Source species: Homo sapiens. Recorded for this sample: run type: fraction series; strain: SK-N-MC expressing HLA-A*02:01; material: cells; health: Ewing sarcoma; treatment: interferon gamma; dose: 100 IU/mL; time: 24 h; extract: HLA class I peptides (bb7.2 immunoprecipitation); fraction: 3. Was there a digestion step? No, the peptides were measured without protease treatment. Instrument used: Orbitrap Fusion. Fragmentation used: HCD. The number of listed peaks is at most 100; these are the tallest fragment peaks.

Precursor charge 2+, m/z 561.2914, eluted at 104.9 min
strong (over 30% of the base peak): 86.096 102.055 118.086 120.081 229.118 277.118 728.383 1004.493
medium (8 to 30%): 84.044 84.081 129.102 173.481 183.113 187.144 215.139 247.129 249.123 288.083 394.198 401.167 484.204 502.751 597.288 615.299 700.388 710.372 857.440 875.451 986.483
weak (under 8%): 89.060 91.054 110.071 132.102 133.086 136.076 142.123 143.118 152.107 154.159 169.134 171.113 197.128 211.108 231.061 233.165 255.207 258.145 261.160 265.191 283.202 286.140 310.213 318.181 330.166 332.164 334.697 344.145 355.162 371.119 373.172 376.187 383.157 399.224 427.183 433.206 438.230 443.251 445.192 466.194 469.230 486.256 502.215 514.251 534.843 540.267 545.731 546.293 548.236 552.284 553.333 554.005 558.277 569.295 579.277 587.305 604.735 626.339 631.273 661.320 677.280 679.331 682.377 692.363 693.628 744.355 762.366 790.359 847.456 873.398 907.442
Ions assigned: {"y1 +V": 118.086, "y2 +E": 247.129, "y3 +F": 394.198, "y6 +DGI": 679.331, "y8 +ID": 907.442, "b2 +LT": 215.139, "b4 +ID": 443.251, "b5 +D": 558.277, "b6 +G": 615.299, "b7 +I": 728.383, "b8 +F": 875.451, "b9 +E": 1004.493, "y2-H2O": 229.118, "y3-H2O": 376.187, "y5-H2O": 546.293, "y6-H2O": 661.320, "b2-H2O": 197.128, "b3-H2O": 310.213, "b5-H2O": 540.267, "b6-H2O": 597.288, "b7-H2O": 710.372, "b8-H2O": 857.440, "b9-H2O": 986.483, "a2": 187.144, "a6": 587.305, "a7": 700.388, "a8": 847.456, "precursor-H2O²⁺": 552.284, "int GI-CO": 143.118, "int GI": 171.113, "int DD": 231.061, "int IF-CO": 233.165, "int FE-CO": 249.123, "int IF": 261.160, "int FE": 277.118, "int DGI": 286.140, "int DDG": 288.083, "int GIF": 318.181, "int TID": 330.166, "int IDD": 344.145, "int IDDG": 401.167, "int DGIF": 433.206, "int TIDD": 445.192, "imm(E-H2O)": 84.044, "imm(L/I)": 86.096, "imm(E)": 102.055, "imm(F)": 120.081}
Suggested sequence: LTIDDGIFEV [99%]
Formula: C51H80N10O18; Theoretical neutral mass: 1120.5652 Da; Mass error: +2.7 ppm; Matched intensity: 76%; Cleavages seen: 7 of 9; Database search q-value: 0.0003